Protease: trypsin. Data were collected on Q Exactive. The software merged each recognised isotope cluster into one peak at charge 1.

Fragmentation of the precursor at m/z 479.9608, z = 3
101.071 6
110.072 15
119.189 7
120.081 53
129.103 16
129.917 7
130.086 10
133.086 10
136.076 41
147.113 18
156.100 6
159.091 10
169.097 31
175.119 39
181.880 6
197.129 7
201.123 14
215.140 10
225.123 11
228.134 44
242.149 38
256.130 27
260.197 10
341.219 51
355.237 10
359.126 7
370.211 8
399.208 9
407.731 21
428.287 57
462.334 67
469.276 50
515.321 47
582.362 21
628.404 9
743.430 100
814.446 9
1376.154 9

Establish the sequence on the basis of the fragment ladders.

The precursor is at m/z 479.9608, its charge is 3+, and its neutral mass is 1436.861 Da.

y ladder, starting at 19.018 for water plus a proton, read from the C-terminus:
y1 147.113: +128.095 = K
y2 260.197: +113.084 = L/I
y4 428.287: +168.090 = a gap that fits A + P (order open)
y5 515.321: +87.034 = S
y6 628.404: +113.083 = L/I
y7 743.430: +115.026 = D
From: last y ion; to: whole peptide (MH+); difference: 694.44 = a gap, left open

Here is the b series, read from the N-terminus and starting from a proton (1.007):
b2 228.134: +227.127 = a gap that fits A + R, or L/I + N, or Q + V (order open)
b3 341.219: +113.085 = L/I
b4 469.276: +128.057 = Q
b5 582.362: +113.086 = L/I

b 582.362 plus y 743.430 differs from the neutral mass plus two protons by 113.08 = L/I

From these steps alone: [227.127 Da]LQLLDLS[168.090 Da]LK. Each L may be isoleucine.

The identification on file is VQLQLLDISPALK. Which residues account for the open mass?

The gap of 227.127 is VQ, calculated 227.127.
The gap of 168.090 is PA, calculated 168.090.
Whole peptide: calculated 1436.860 Da, measured 1436.861.

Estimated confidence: confident
Peak labels:
- y1, 147.113
- y2, 260.197
- y4, 428.287
- y5, 515.321
- y6, 628.404
- y7, 743.430
- b2, 228.134
- b3, 341.219
- b4, 469.276
- b5, 582.362
- y1-H2O, 129.103
- y1-NH3, 130.086
- internal PA, 169.097
- internal IS, 201.123
- internal QL, 242.149
- internal SPA, 256.130
- internal LQL, 355.237
- internal QLQ, 370.211
- Q immonium, 101.071